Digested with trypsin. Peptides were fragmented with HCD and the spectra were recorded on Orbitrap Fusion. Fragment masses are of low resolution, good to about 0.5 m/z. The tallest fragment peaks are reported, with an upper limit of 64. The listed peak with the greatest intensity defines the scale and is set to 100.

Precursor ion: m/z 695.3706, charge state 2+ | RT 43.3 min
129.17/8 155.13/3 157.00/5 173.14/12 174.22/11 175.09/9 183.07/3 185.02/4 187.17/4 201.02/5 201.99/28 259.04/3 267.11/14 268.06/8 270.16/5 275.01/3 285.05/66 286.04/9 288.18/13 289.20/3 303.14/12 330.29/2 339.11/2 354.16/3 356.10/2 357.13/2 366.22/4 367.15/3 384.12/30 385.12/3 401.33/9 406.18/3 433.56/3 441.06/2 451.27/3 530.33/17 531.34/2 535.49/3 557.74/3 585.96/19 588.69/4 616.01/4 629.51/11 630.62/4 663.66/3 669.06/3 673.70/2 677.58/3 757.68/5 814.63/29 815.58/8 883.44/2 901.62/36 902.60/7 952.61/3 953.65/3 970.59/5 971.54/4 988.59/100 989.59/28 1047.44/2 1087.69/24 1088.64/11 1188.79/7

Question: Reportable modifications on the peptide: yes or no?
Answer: No, there is none to report.

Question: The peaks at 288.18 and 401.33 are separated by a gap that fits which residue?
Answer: gap=113.15; residue=leucine or isoleucine (L/I); residue mass=113.08

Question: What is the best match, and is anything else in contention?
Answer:
1. NSTVSSGQVEILR (near certain)

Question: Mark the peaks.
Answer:
m/z 288.18: y2
m/z 401.33: y3
m/z 530.33: y4
m/z 629.51: y5
m/z 757.68: y6
m/z 814.63: y7
m/z 901.62: y8
m/z 451.27: y8++
m/z 988.59: y9
m/z 1087.69: y10
m/z 1188.79: y11
m/z 201.99: b2
m/z 303.14: b3
m/z 270.16: y2-H2O
m/z 883.44: y8-H2O
m/z 970.59: y9-H2O
m/z 585.96: y11-H2O++
m/z 185.02: b2-NH3
m/z 285.05: b3-H2O
m/z 384.12: b4-H2O
m/z 531.34: y4 isotope
m/z 630.62: y5 isotope
m/z 815.58: y7 isotope
m/z 902.60: y8 isotope
m/z 1088.64: y10 isotope

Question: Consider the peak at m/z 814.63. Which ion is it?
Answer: m/z 814.63 is y7: the last 7 residues (GQVEILR), charge 1+.